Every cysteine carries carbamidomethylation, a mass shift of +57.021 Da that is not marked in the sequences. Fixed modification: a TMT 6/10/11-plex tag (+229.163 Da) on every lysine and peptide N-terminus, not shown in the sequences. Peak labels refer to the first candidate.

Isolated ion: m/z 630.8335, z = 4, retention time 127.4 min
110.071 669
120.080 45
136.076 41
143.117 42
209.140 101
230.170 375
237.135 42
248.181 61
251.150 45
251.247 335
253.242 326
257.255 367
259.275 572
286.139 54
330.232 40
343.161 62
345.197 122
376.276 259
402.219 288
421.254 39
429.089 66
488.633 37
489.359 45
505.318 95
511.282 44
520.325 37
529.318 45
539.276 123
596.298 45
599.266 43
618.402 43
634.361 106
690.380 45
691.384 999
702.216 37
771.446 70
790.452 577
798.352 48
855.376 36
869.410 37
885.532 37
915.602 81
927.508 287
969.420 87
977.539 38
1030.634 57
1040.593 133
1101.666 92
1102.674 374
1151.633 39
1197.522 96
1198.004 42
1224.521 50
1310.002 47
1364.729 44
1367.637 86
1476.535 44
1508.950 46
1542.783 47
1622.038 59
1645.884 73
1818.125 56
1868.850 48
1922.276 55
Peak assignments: y1 +K 376.28, y2 +E 505.32, y3 +E 634.36, y4 +G 691.38, y5 +V 790.45, y6 +H 927.51, y7 +I 1040.59, b2 +GD 402.22, b3 +H 539.28, b4 +G 596.30, b6 +SD 798.35, b7 +G 855.38, b9 +GG 969.42, b11 +LD 1197.52, b11(2+) 599.27, b13 +LG 1367.64, a3 511.28, HV-28 internal 209.14, HV internal 237.14, IH internal 251.15, GLD internal 286.14, GGLD internal 343.16, GIIH internal 421.25, imm(H) 110.07, cleaved tag 230.17
First choice: GDHGSDGGGLDLGIIHVGEEK (confidence 0.98)
Mods: only the fixed ones
Molecular formula: C102[13C]8H176N28[15N]2O37
Theoretical neutral mass: 2519.3022 Da
Precursor mass error: +1.1 ppm
Share of listed intensity explained: 56%
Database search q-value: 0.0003
Measured neutral mass: 2519.305 Da
Order taken from the database: G1-D2, S5-D6, L10-D11, L12-G13

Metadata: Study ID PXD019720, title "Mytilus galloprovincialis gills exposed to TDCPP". Material from Mytilus galloprovincialis was analysed. Recorded for this sample: run type: fraction series; material: gills; mixed conditions: control, solvent control (acetone) and TDCPP 10 µg/L at 7 and 28 days; extract: high pH reversed-phase peptide fraction; fraction: fraction 4. Digested with trypsin. Instrument used: LTQ Orbitrap Elite.